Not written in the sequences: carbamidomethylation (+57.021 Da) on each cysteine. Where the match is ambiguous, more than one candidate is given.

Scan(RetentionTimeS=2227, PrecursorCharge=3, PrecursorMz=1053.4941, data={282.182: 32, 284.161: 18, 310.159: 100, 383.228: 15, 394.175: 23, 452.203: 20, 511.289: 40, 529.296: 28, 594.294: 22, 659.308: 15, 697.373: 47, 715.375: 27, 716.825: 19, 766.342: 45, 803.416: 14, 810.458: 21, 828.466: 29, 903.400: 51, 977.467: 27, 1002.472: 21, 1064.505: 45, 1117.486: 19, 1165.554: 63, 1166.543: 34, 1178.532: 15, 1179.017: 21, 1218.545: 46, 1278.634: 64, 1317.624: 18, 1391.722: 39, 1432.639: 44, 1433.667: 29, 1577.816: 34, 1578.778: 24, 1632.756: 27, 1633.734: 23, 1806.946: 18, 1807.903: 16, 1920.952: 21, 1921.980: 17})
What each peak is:
mz,ion
394.175,y3 +SCK
594.294,y5 +SI
766.342,y7 +GD
903.400,y8 +H
452.203,y8^2
1002.472,y9 +V
1117.486,y10 +D
1218.545,y11 +T
1317.624,y12 +V
659.308,y12^2
1432.639,y13 +D
716.825,y13^2
1632.756,y15 +SI
1178.532,y21^2
803.416,b5
284.161,b3-H2O
Matches:
- LSTFK[Biotin]NNNSFFSIDVTDVHGDSISCK: 0.40
Observed mass: 3157.460 Da

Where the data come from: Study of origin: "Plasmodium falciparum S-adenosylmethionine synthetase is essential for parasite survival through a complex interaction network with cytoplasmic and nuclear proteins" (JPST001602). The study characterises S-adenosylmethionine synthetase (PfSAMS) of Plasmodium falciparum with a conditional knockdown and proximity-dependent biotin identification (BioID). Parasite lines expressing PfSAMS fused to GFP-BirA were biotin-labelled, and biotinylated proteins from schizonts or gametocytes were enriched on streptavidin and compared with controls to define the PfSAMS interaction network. Sample details: organism: Plasmodium falciparum; strain: NF54; extract: streptavidin pull-down of biotinylated proteins; method: nanoLC-MS/MS Orbitrap Exploris 480 DDA positive mode. The protease used was trypsin. Method used for fragmentation: HCD.